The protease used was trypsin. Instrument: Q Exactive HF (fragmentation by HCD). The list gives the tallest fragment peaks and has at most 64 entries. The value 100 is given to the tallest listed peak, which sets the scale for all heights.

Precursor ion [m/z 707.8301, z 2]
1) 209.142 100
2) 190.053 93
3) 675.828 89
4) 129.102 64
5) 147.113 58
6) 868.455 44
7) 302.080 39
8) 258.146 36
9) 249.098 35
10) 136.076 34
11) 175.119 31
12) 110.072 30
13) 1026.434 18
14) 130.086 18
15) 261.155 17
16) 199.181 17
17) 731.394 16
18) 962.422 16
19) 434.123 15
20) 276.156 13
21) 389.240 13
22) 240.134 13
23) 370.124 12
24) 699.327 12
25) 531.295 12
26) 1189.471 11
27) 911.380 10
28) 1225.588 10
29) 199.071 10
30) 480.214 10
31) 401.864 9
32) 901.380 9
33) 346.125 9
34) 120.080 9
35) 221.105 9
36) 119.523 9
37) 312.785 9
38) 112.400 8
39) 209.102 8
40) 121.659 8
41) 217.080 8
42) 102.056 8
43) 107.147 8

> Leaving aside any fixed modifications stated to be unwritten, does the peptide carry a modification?
Yes (acetylation on the N-terminus and oxidation on M1).

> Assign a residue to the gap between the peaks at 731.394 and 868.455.
Between the peaks lies a gap of 137.061, matching histidine (H), for which the residue mass is 137.059.

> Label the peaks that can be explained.
147.113 → y1 +K
276.156 → y2 +E
389.240 → y3 +I
731.394 → y6 +NLD
868.455 → y7 +H
190.053 → b1 +(ac)-M(ox)
434.123 → b3 +ED
129.102 → y1-H2O
130.086 → y1-NH3
258.146 → y2-H2O
370.124 → b3-CH4SO
962.422 → b8-CH4SO
675.828 → prec-CH4SO++
102.056 → Imm-E
110.072 → Imm-H

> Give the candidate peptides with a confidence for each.
1) (ac)-M(ox)EDIHNLDIEK	secure

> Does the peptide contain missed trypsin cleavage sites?
Zero.

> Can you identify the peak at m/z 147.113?
The identity of the m/z 147.113 peak is y1: the last residue (K), charge 1+.

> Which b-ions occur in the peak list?
b1 and b3.

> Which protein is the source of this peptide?
At1g75700 (At1g75510, Q9LQZ4), residues 1 to 11 (not unique: other genes encoding it, 1).